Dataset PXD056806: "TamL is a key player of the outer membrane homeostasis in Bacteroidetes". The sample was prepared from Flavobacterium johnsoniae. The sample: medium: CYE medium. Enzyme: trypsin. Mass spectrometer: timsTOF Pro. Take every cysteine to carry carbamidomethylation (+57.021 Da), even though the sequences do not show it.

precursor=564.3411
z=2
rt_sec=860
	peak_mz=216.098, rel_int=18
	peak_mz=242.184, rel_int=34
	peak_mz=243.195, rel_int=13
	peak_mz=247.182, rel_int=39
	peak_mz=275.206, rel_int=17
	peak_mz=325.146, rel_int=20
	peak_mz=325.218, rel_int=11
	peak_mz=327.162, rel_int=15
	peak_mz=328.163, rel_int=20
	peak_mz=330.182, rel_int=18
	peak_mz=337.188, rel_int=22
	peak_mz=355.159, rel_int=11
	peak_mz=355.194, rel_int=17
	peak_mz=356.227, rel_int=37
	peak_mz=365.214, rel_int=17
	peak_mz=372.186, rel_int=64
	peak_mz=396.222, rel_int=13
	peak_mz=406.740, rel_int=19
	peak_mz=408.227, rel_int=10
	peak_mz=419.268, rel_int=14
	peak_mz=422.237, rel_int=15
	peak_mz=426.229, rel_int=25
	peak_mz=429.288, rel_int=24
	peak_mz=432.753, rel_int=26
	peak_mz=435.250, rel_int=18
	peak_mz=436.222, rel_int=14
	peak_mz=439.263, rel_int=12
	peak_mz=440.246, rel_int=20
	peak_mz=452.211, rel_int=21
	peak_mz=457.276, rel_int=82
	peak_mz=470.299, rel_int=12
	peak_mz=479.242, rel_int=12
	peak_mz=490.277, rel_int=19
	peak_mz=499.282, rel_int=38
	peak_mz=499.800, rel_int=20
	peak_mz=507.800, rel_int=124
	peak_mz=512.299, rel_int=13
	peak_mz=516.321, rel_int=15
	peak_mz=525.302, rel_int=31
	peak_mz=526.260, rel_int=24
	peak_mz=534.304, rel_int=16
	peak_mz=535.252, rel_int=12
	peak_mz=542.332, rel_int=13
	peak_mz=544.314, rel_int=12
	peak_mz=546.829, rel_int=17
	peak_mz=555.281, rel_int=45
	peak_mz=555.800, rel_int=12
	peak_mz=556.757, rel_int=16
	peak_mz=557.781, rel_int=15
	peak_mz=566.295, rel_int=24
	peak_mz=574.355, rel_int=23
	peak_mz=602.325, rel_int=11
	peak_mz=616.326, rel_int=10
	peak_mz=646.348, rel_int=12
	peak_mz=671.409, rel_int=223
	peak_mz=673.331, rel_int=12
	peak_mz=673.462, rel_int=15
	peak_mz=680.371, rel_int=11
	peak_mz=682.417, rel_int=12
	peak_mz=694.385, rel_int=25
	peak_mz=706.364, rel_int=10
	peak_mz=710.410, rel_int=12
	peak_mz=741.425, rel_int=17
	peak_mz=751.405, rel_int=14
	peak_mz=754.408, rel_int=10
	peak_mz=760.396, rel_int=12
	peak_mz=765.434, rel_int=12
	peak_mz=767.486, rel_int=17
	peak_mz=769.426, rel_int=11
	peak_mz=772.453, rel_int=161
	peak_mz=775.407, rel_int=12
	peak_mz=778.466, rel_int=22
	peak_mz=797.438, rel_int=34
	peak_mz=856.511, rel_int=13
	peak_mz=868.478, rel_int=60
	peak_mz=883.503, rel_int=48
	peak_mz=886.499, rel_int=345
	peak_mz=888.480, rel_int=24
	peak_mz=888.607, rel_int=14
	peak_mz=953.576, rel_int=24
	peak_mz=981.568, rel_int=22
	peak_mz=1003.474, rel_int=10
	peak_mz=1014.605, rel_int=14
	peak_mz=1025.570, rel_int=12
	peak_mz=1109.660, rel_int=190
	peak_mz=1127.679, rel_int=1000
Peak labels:
574.36: y6
671.41: y7
772.45: y8
886.50: y9
1014.61: y10
507.80: y10++
242.18: b2
356.23: b3
457.28: b4
710.41: b7
981.57: b10
868.48: y9-H2O
499.28: y10-NH3++
439.26: b4-H2O
440.25: b4-NH3
432.75: b9-H2O++
953.58: a10
1127.68: parent
355.19: internal TPGV
525.30: internal PGVTAV
Likeliest peptide: LKNTPGVTAVK
Posterior probability: 0.99
Backbone bonds with an ion: 7 of 10; Stretches of unproven order: G6-V7, T8-V10